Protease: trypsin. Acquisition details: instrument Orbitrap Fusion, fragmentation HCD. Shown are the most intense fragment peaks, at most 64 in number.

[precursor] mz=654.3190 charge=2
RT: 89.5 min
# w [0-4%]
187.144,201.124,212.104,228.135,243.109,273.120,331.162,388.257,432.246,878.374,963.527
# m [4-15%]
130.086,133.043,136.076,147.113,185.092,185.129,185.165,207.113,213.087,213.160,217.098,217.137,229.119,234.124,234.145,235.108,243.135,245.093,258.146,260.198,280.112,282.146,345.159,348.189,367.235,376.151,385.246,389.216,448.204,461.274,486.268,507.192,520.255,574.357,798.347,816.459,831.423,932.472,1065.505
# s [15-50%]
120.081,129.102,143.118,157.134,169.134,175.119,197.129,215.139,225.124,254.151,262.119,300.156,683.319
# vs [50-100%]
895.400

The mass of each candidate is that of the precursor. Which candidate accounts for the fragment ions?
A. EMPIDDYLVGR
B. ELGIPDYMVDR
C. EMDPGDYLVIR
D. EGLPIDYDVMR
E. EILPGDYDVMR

Candidate B.

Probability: 0.99
Peak labels: 175.119 [y1], 389.216 [y3], 520.255 [y4], 683.319 [y5], 798.347 [y6], 895.400 [y7], 448.204 [y7^2], 1065.505 [y9], 243.135 [b2], 300.156 [b3], 273.120 [y2-NH3], 878.374 [y7-NH3], 225.124 [b2-H2O], 282.146 [b3-H2O], 215.139 [a2], 185.092 [internal PD-CO], 213.087 [internal PD], 376.151 [internal PDY], 507.192 [internal PDYM], 136.076 [immonium Y]
Probable co-eluting peptide: AIC(cam)FNQLINSK (2+, m/z 654.35): 147.113 [y1], 185.129 [b2], 234.145 [y2], 345.159 [b3], 348.189 [y3], 461.274 [y4], 574.357 [y5], 816.459 [y7], 963.527 [y8]